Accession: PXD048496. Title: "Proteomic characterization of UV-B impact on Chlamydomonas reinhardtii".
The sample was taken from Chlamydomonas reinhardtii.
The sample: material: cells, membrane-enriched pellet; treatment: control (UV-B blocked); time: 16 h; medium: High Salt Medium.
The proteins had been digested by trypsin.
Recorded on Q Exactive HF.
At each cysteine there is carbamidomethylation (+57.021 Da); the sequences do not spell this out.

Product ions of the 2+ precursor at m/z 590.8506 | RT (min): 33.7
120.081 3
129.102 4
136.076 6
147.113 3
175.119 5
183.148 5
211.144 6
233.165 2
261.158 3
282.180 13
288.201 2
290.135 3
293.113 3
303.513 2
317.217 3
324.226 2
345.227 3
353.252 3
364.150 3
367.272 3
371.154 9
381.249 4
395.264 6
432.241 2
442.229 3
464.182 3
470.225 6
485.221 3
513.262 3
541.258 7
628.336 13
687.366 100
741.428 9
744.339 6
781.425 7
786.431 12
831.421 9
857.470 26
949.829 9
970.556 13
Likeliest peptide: LPLAVPSADVAK, probability 0.99
Formula: C54H93N13O16; Theoretical neutral mass: 1179.6863 Da; Precursor mass error: +0.3 ppm; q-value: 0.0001; Order taken from the database: L1-P2, P6-A8, V10-A11
Fragment annotation: y1 147.113, y3 317.217, y4 432.241, y7 687.366, y8 786.431, y9 857.470, y10 970.556, b2 211.144, b3 324.226, b4 395.264, y1-18 129.102, a2 183.148, a4 367.272, internal PLA 282.180, internal PSAD 371.154, internal PLAV 381.249, internal PSADV 470.225, internal PSADVA 541.258